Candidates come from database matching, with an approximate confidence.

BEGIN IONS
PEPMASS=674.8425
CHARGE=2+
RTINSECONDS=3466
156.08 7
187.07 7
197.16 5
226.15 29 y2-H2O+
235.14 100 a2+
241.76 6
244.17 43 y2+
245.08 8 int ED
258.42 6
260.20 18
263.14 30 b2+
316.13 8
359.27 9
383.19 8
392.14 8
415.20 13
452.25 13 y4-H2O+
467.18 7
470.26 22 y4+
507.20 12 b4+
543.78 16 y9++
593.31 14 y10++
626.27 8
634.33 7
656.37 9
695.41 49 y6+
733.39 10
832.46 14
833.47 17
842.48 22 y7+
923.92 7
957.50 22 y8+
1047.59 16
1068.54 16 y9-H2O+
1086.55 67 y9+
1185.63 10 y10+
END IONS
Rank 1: YVEDFPKPEPK
Confidence in the match: very strong, 99%
Modified residues: none
Formula: C64H93N13O19
Bond coverage: 7 of 10
Protein's organism: Aquifex aeolicus
Precursor neutral mass: 1347.670 Da

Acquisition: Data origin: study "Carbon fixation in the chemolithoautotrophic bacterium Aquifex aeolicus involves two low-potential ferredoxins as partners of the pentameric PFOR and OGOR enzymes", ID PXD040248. The sample material stems from Aquifex aeolicus. Sample conditions: strain: VF5; material: cells; medium: SME mineral medium with thiosulfate under H2/CO2; time: late exponential phase; extract: total protein extract (5% SDS), S-Trap digestion. Digestion protease: trypsin. Instrument: Q Exactive (fragmentation by HCD).